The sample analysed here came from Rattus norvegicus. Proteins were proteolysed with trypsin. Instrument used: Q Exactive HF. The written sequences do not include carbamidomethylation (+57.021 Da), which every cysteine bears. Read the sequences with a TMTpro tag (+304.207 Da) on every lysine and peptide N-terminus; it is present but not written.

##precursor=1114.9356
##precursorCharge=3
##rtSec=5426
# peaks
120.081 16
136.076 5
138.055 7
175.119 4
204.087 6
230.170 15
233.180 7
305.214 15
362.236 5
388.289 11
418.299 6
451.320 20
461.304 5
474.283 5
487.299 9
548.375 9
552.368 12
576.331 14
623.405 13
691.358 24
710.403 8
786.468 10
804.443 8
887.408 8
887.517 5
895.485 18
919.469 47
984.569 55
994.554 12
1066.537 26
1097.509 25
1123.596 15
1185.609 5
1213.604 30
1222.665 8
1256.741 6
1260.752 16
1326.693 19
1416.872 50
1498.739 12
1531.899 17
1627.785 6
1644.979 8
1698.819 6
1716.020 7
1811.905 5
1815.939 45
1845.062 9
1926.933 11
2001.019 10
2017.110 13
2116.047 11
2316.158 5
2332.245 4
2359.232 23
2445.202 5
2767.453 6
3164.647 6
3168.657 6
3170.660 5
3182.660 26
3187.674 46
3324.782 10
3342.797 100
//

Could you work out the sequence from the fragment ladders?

In neutral form, the 3+ precursor at m/z 1114.9356 has a mass of 3341.785 Da.

Stepping through the y ions from the C-terminus, beginning from water plus a proton (19.018):
y1 451.320: +432.302 = K(+304.21)
y2 552.368: +101.048 = T
y3 623.405: +71.037 = A
y4 786.468: +163.063 = Y
y5 887.517: +101.049 = T
y6 984.569: +97.052 = P
y7 1416.872: +432.303 = K(+304.21)
y8 1531.899: +115.027 = D
y9 1644.979: +113.080 = L/I
y10 1716.020: +71.041 = A
y11 1845.062: +129.042 = E
y13 2017.110: +172.048 = maybe D + G; order not shown
y? 2767.453: +750.343 = unidentified residues
Step from the final y ion to the whole peptide (MH+): 575.34 = maybe D + R, after taking off the terminal +304.21; order not shown

For the b series, read from the N-terminus and start from a proton (1.007):
b1 362.236: +361.229 = G with the terminal +304.21
b2 461.304: +99.068 = V
b3 576.331: +115.027 = D
b4 691.358: +115.027 = D
b5 804.443: +113.085 = L/I
b6 919.469: +115.026 = D
b7 1066.537: +147.068 = F
b8 1213.604: +147.067 = F
b9 1326.693: +113.089 = L/I
b11 1498.739: +172.046 = maybe D + G; order not shown
b12 1627.785: +129.046 = E
b13 1698.819: +71.034 = A
b14 1811.905: +113.086 = L/I
b15 1926.933: +115.028 = D
b16 2359.232: +432.299 = K(+304.21)

Partial sequence: GVDDLDFFL<gap 172.046>EALDKPTYATK. Mass does not tell L from I, so L stands for either.

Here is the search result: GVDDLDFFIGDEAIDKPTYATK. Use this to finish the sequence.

The gap of 172.046 is GD, calculated 172.048.
Calculated mass 3341.785 Da; observed 3341.785 Da.

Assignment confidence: firm, 99%
Annotation: 451.320 = y1+, 552.368 = y2+, 623.405 = y3+, 786.468 = y4+, 887.517 = y5+, 984.569 = y6+, 1416.872 = y7+, 1531.899 = y8+, 1644.979 = y9+, 1716.020 = y10+, 1845.062 = y11+, 2017.110 = y13+, 2767.453 = y19+, 362.236 = b1+, 461.304 = b2+, 576.331 = b3+, 691.358 = b4+, 804.443 = b5+, 919.469 = b6+, 1066.537 = b7+, 1213.604 = b8+, 1326.693 = b9+, 1498.739 = b11+, 1627.785 = b12+, 1698.819 = b13+, 1811.905 = b14+, 1926.933 = b15+, 2359.232 = b16+, 1185.609 = a8+, 3342.797 = prec+, 120.081 = Imm-F, 136.076 = Imm-Y, 305.214 = tag ion